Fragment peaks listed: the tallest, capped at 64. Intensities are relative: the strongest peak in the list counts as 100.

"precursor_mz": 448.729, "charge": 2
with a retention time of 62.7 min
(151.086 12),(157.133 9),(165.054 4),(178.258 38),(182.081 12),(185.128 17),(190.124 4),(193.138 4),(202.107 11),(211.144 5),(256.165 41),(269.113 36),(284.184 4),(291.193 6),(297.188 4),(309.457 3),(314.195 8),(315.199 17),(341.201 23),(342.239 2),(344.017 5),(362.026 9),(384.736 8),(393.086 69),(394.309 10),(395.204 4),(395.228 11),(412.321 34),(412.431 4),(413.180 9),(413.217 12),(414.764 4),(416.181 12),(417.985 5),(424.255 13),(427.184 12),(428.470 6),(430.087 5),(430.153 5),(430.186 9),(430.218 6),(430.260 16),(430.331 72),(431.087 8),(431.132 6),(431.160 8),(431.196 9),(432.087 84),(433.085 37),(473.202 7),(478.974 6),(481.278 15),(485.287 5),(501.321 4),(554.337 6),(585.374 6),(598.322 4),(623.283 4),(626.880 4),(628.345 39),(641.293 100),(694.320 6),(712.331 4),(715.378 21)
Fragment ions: 182.081 -> y1 +Y; 269.113 -> y2 +S; 416.181 -> y3 +F; 473.202 -> y4 +G; 641.293 -> y6 +PA; 712.331 -> y7 +A; 185.128 -> b2 +AL; 256.165 -> b3 +A; 424.255 -> b5 +PA; 481.278 -> b6 +G; 628.345 -> b7 +F; 715.378 -> b8 +S; 623.283 -> y6-H2O; 694.320 -> y7-H2O; 157.133 -> a2
Peptide matches:
1) ALAPAGFSY	0.99
Modifications: none
Molecular formula: C43H61N9O12
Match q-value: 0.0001
Precursor neutral mass: 895.443 Da

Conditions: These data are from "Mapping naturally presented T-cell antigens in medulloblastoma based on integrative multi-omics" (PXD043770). Organism: Homo sapiens. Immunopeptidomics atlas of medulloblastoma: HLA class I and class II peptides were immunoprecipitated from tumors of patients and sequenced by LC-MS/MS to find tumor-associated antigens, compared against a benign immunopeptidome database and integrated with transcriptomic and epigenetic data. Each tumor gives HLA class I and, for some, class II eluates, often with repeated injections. Conditions of this sample: material: brain tumor tissue; clinical group: medulloblastoma; extract: HLA class I immunoprecipitation (W6/32). These peptides were analyzed without prior protease digestion. Recorded with CID fragmentation (instrument: Orbitrap Fusion Lumos).